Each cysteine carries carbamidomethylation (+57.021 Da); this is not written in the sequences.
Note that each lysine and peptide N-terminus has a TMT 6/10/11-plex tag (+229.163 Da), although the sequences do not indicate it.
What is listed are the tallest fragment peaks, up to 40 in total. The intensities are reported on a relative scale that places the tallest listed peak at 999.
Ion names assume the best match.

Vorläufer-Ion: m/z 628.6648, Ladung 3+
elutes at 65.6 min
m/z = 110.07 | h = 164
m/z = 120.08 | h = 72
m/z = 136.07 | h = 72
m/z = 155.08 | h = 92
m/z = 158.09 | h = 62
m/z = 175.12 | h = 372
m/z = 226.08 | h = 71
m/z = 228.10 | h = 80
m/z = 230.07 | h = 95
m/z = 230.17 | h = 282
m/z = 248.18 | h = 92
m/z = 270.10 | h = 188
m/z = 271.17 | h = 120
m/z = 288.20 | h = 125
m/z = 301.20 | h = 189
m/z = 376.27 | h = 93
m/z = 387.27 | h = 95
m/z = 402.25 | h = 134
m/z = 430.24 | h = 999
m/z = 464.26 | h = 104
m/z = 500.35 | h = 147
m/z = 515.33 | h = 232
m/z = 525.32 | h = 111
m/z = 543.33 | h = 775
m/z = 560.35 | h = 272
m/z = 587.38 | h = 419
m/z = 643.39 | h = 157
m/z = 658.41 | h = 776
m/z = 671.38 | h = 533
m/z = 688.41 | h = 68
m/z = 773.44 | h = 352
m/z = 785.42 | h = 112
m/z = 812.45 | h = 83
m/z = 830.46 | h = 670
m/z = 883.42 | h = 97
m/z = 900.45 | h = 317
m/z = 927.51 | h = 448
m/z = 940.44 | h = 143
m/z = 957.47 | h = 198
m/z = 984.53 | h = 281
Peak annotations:
mz,ion
155.08,internal GP
158.09,y1-NH3
175.12,y1
230.07,internal ND
230.17,cleaved tag
270.10,internal DGP
271.17,y2-NH3
288.20,y2
301.20,b1
387.27,y3
402.25,a2
430.24,b2
464.26,y9++
500.35,y4
515.33,a3
525.32,b3-H2O
543.33,b3
587.38,y5
643.39,a4
658.41,y6
671.38,b4
773.44,y7
785.42,b5
812.45,y8-H2O
830.46,y8
883.42,b6-NH3
900.45,b6
927.51,y9
940.44,b7-NH3
957.47,b7
984.53,y10
Rank 1: AELQNDGPGDASLVLR
Chance of being right: 99%
Intensity explained: 90%
From protein: Hyaluronan and proteoglycan link protein 4 (Hapln4, Q80WM4)
Protein's organism: Mus musculus

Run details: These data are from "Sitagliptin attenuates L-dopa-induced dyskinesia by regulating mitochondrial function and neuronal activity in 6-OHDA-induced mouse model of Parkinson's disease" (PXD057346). The analysed material came from Mus musculus. Sample conditions: run type: fraction series; material: striatum; mixed conditions: vehicle + L-dopa and sitagliptin + L-dopa; fraction: fraction 05. The protease used was trypsin. The instrument was Orbitrap Exploris 240, and the fragmentation method was HCD.